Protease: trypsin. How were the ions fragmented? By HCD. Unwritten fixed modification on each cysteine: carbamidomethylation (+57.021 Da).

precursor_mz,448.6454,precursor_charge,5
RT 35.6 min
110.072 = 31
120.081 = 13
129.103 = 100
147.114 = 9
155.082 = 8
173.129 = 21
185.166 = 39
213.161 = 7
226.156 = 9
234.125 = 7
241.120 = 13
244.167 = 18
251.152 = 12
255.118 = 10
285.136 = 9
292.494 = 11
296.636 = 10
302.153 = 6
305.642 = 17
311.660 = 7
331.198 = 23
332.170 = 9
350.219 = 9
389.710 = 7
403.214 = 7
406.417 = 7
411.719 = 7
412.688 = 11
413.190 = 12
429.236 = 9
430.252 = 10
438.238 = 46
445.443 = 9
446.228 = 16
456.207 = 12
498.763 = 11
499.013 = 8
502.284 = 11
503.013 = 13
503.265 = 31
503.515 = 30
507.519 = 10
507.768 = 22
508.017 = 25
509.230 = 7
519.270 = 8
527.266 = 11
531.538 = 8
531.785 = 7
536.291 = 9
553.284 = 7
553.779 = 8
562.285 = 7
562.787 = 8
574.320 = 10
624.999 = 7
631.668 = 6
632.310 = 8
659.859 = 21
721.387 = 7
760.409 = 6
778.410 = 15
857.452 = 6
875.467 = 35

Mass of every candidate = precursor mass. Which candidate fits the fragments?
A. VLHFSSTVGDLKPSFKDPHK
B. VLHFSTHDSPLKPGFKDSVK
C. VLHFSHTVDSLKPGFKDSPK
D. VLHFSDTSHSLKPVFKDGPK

Best fit: C
How many b and y ions does each candidate match? 3 for A, 4 for B, 17 for C and 4 for D.

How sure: firm
Assigned peaks: 129.103 -> y1-18, 438.238 -> y8(2+), 185.166 -> a2, 875.467 -> y8, 110.072 -> immonium H, 331.198 -> y3, 659.859 -> y12(2+), 244.167 -> y2, 446.228 -> y4, 778.410 -> y7, 120.081 -> immonium F, 251.152 -> internal-LH, 292.494 -> y8(3+), 502.284 -> y9(2+), 574.320 -> y5, 429.236 -> y8-18(2+), 226.156 -> y2-18, 285.136 -> internal-HF, 350.219 -> b3, 147.114 -> y1, 632.310 -> internal-PGFKDS, 155.082 -> internal-PG, 562.787 -> b10(2+)+i, 411.719 -> b7(2+), 562.285 -> b10(2+), 553.284 -> b10-18(2+), 389.710 -> y7(2+), 721.387 -> b6, 509.230 -> internal-HFSH, 213.161 -> b2, 857.452 -> y8-18, 760.409 -> y7-18, 302.153 -> internal-PGF